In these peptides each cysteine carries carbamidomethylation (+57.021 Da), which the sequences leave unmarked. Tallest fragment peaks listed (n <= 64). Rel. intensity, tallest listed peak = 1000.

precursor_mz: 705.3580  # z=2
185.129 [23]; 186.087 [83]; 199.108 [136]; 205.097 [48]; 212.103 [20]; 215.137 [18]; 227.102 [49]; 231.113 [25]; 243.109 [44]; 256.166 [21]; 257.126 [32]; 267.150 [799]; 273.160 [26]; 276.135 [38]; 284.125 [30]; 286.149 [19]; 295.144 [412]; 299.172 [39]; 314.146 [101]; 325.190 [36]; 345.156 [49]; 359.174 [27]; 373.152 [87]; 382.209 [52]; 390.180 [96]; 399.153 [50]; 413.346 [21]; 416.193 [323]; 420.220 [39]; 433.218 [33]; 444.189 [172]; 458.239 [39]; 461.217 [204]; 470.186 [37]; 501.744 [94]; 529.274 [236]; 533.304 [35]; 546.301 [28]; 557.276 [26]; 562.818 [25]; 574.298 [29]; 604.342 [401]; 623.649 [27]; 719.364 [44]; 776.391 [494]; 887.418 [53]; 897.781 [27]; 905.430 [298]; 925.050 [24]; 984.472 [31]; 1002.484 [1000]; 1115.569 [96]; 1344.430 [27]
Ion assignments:
420.220: y4
533.304: y5
604.342: y6
719.364: y7
776.391: y8
905.430: y9
1002.484: y10
501.744: y10^2+
1115.569: y11
295.144: b2
887.418: y9-H2O
984.472: y10-H2O
267.150: a2
185.129: int. AI
199.108: int. PE-CO
227.102: int. PE
284.125: int. PEG
399.153: int. PEGD
470.186: int. PEGDA
Proposed sequence: FFLPEGDAISASR
Assignment confidence: very high, 99%
Calculated monoisotopic mass: 1408.6987 Da | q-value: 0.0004 | Peptide ends: one end was not made by the enzyme | Order not fixed by the main ion series: S10-R13

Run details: Sample details: organism: Escherichia coli prey with Bdellovibrio bacteriovorus predator; strain: B. bacteriovorus HD100 Δbd0875 on E. coli S17-1; material: empty bdelloplasts enriched by Percoll gradient; genotype: predator deletion of bd0875 (MIDAS adhesin). Protease used: trypsin. Acquisition: HCD on Q Exactive.